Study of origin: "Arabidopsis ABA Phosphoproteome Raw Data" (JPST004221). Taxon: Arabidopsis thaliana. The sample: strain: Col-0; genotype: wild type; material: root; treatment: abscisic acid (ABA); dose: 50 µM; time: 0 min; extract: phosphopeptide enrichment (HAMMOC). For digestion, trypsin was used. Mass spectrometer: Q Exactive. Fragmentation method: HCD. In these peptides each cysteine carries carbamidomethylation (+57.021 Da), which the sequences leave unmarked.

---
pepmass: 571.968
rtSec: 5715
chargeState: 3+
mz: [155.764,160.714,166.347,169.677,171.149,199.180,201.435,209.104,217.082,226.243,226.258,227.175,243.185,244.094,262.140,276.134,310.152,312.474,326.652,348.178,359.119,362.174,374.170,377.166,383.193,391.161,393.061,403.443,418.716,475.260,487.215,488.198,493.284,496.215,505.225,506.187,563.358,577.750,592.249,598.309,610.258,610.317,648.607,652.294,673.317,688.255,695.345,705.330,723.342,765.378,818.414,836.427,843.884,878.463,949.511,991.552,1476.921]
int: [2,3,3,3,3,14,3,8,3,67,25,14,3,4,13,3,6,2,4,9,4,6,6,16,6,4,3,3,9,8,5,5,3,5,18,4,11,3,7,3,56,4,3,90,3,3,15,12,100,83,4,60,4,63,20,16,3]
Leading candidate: AHTDAGGIILLFQDDK, 90%; alternatively AHTDAGGLILLFQDDK, 5%
Molecular formula: C76H120N20O25
Calculated monoisotopic mass: 1712.8733 Da
Bonds covered: 11 of 15
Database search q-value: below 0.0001
Assigned peaks (top candidate): 199.180: int. II-CO; 209.104: b2+; 217.082: int. TD; 227.175: int. II; 244.094: int. QD; 262.140: y2+; 276.134: int. FQ; 310.152: b3+; 326.652: y5++; 359.119: int. QDD; 362.174: b8++; 377.166: y3+; 383.193: y6++; 391.161: int. FQD; 418.716: b9++; 475.260: b10++; 487.215: y4-H2O+; 488.198: y4-NH3+; 496.215: b5+; 505.225: y4+; 506.187: int. FQDD; 592.249: b7-H2O+; 610.258: b7+; 652.294: y5+; 695.345: a8+; 705.330: b8-H2O+; 723.342: b8+; 765.378: y6+; 818.414: b9-H2O+; 836.427: b9+; 878.463: y7+; 949.511: b10+; 991.552: y8+